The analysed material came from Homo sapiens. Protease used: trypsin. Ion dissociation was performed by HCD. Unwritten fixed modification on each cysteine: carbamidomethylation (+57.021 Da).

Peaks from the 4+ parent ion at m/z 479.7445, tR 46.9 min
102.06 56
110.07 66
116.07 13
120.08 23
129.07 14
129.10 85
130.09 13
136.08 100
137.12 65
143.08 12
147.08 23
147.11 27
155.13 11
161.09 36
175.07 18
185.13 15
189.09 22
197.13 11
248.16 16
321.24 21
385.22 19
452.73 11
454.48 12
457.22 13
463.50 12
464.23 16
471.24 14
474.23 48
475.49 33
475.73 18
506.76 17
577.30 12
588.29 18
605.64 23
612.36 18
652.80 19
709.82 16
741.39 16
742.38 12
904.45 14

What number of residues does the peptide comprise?
Residue count: 16.

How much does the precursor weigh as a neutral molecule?
A neutral mass of 1914.949 Da follows from (m/z − 1.00728) × 4.

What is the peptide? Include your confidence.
{"TSSKHKEDVYENLHTK": "almost certain"}

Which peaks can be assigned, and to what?
136.08 is imm. Y; 129.10 is y1-H2O+; 110.07 is imm. H; 102.06 is imm. E; 161.09 is a2+; 475.49 is prec-NH3++++; 147.11 is y1+; 147.08 is internal SS-CO; 605.64 is y15+++; 189.09 is b2+; 385.22 is y3+; 652.80 is b11++; 588.29 is b10++; 175.07 is internal SS; 506.76 is b9++; 709.82 is b12++; 741.39 is y6+; 248.16 is y2+; 904.45 is y7+; 130.09 is y1-NH3+; 457.22 is b8++; 116.07 is y2-NH3++; 454.48 is y15++++; 452.73 is y7++